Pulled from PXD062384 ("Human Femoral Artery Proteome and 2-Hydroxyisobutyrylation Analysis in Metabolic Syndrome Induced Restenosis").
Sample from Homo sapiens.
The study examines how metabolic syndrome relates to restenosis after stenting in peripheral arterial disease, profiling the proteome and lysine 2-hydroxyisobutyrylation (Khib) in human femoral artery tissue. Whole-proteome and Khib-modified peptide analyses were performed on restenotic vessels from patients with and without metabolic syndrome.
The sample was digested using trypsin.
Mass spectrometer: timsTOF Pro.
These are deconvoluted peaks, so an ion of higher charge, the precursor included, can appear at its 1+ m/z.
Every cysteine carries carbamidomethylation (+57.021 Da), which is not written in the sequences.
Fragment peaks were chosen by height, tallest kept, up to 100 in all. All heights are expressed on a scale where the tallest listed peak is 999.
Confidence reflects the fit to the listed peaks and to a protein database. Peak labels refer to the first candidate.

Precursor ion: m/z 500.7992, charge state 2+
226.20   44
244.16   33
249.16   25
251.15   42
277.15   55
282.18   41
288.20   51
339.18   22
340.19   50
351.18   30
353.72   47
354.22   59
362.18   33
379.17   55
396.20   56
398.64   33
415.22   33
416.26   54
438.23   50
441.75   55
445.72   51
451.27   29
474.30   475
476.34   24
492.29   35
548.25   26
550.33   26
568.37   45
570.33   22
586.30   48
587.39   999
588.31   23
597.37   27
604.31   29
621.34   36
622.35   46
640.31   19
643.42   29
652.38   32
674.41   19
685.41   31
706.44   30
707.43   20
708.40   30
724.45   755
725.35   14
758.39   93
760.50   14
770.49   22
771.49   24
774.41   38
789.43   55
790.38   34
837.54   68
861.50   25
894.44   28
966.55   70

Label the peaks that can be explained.
288.20: y2+; 474.30: y4+; 587.39: y5+; 724.45: y6+; 837.54: y7+; 277.15: b2+; 706.44: y6-H2O+; 707.43: y6-NH3+; 353.72: y6-H2O++; 396.20: b3-H2O+; 249.16: a2+; 492.29: parent-NH3++; 251.15: int(LH)

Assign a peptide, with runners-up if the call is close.
1. YLHLSVLR 0.98

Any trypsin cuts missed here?
Zero.

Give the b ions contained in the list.
b2.

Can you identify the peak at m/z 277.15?
You are looking at b2+ at m/z 277.15, which corresponds to the first 2 residues (YL), charge 1+.